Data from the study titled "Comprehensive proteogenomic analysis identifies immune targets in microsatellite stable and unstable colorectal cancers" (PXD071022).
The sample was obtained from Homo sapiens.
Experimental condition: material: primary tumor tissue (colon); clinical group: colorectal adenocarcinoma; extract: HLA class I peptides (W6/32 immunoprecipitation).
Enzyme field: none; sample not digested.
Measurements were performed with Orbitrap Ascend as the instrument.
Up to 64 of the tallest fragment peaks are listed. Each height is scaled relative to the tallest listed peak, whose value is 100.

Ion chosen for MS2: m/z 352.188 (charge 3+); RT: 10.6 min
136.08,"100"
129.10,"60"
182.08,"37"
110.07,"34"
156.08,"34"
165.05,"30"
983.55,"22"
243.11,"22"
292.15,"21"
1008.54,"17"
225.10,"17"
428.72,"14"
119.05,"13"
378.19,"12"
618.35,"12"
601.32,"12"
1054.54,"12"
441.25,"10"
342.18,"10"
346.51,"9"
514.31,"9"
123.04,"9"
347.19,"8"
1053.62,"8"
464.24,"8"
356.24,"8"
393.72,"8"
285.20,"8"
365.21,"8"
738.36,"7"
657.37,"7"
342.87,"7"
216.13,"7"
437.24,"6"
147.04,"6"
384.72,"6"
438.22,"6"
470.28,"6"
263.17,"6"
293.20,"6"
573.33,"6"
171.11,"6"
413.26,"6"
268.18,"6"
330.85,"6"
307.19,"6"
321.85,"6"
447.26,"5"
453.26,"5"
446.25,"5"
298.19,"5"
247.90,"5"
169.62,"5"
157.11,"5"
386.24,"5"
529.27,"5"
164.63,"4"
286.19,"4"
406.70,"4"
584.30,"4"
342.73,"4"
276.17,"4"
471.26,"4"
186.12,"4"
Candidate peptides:
#1 RKANMKGSY	confident
Mods: none; Calculated monoisotopic mass: 1053.5389 Da; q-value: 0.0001; From protein: Vascular cell adhesion protein 1 (VCAM1, P19320); Order not shown by the fragments: R1-K2
Ions assigned:
136.08,"100" [Y immonium]
129.10,"60" [?]
182.08,"37" [y1]
110.07,"34" [?]
156.08,"34" [?]
165.05,"30" [?]
983.55,"22" [?]
243.11,"22" [?]
292.15,"21" [?]
1008.54,"17" [?]
225.10,"17" [?]
428.72,"14" [?]
119.05,"13" [?]
378.19,"12" [?]
618.35,"12" [?]
601.32,"12" [b5]
1054.54,"12" [precursor]
441.25,"10" [?]
342.18,"10" [?]
346.51,"9" [precursor-NH3^3]
514.31,"9" [?]
123.04,"9" [?]
347.19,"8" [?]
1053.62,"8" [?]
464.24,"8" [?]
356.24,"8" [b3]
393.72,"8" [b7^2]
285.20,"8" [b2]
365.21,"8" [b6^2]
738.36,"7" [?]
657.37,"7" [?]
342.87,"7" [?]
216.13,"7" [?]
437.24,"6" [b8^2]
147.04,"6" [?]
384.72,"6" [b7-H2O^2]
438.22,"6" [?]
470.28,"6" [b4]
263.17,"6" [?]
293.20,"6" [?]
573.33,"6" [a5]
171.11,"6" [?]
413.26,"6" [?]
268.18,"6" [b2-NH3]
330.85,"6" [?]
307.19,"6" [?]
321.85,"6" [?]
447.26,"5" [?]
453.26,"5" [b4-NH3]
446.25,"5" [?]
298.19,"5" [?]
247.90,"5" [?]
169.62,"5" [b3-H2O^2]
157.11,"5" [?]
386.24,"5" [?]
529.27,"5" [?]
164.63,"4" [?]
286.19,"4" [?]
406.70,"4" [?]
584.30,"4" [b5-NH3]
342.73,"4" [?]
276.17,"4" [?]
471.26,"4" [?]
186.12,"4" [?]